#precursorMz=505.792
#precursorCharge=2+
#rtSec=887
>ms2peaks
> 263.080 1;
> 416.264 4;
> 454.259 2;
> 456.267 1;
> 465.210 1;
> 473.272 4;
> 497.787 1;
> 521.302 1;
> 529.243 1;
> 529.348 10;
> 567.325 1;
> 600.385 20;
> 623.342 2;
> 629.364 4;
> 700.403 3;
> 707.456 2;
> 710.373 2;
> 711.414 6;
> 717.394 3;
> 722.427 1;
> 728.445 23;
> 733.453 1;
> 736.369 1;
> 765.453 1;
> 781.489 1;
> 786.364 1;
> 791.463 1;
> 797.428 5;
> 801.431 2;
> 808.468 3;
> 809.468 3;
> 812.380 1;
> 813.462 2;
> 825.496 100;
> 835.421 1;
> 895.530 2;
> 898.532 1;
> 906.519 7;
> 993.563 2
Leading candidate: NAPQALLQR
Chance of being right: 99%
PTMs: none
Molecular formula: C43H75N15O13
Calculated monoisotopic mass: 1009.5669 Da
Explained intensity: 72%
Backbone bonds with an ion: 5 of 8
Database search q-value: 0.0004
Neutral mass: 1009.569 Da
Fragment matches: 416.26 (y3 +LQR); 529.35 (y4 +L); 600.39 (y5 +A); 728.45 (y6 +Q); 825.50 (y7 +P); 711.41 (y6-NH3); 808.47 (y7-NH3); 465.21 (b5-NH3)

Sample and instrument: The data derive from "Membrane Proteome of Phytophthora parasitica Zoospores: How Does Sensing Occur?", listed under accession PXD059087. The sample was sourced from Phytophthora nicotianae. Sample conditions: material: zoospore flagella membrane fraction; time: zoospore stage; medium: V8 liquid medium, then 2% water agar for 7 days, zoospores released in water; extract: membrane-enriched (Mem-PER), SDS-PAGE gel band in-gel tryptic digest. Proteins were cut into peptides with trypsin. MS instrument: timsTOF Pro.